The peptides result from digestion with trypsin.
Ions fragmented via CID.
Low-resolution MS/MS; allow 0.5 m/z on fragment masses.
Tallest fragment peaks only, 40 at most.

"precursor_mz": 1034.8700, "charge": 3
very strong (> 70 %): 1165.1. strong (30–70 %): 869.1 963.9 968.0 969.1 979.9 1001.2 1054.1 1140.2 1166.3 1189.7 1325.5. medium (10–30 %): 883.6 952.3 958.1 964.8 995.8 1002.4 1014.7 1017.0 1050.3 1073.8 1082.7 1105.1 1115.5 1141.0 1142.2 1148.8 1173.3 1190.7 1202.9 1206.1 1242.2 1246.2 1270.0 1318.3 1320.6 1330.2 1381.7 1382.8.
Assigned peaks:
y8: 883.6
y17++: 869.1
y21++: 1082.7
y22++ +D: 1140.2
y23++ +V: 1189.7
y24++ +L: 1246.2
y26++ +GT: 1325.5
y27++ +L: 1381.7
b11-H2O: 1148.8
Assignment: VIQLGTLVDNLTVDPATGDILAGCHPNPMK
Confidence: very likely, 90%
Alternative assignments: nothing close
Elemental formula: C135H224N36O43S2; Calculated monoisotopic mass: 3101.5889 Da; Precursor mass error: -0.2 ppm; Backbone bonds with an ion: 8 of 29; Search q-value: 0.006; Neutral mass: 3101.588 Da